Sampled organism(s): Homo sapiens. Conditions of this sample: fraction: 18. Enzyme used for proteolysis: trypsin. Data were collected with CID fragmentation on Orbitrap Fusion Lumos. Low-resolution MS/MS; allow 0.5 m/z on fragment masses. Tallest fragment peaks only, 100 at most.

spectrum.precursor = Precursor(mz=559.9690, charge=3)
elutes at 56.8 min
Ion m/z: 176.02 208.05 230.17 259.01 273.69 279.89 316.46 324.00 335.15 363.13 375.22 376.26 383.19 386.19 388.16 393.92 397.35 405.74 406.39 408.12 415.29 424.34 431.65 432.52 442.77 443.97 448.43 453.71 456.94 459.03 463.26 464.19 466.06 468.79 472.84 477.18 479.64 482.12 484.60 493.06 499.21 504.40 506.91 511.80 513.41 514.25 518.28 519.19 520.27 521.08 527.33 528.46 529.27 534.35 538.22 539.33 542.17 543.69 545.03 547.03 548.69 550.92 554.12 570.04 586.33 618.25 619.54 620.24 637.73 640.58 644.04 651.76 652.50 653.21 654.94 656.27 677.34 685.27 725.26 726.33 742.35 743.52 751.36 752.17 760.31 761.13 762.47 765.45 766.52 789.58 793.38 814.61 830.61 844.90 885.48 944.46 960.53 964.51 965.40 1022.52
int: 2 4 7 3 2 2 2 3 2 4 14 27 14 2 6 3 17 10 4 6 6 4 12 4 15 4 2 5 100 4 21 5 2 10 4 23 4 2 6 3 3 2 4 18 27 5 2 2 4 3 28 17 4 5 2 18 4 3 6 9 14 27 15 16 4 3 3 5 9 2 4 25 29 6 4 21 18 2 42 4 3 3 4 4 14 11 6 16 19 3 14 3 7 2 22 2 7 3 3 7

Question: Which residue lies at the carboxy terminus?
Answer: Lysine, written K.

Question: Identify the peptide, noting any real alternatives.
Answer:
1. (tmt)-NALQHC(cam)YWK(tmt): probable

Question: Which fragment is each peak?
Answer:
376.26  y1
397.35  b5++ or b2-H2O
415.29  b2
477.18  b6++
511.80  y5++
554.12  precursor-H2O+++
651.76  b8++
656.27  b4
725.26  y3
726.33  y3 iso1
793.38  b5
885.48  y4
1022.52  y5

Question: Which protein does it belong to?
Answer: Lymphoid-specific helicase (HELLS, Q9NRZ9), residues 341 to 349.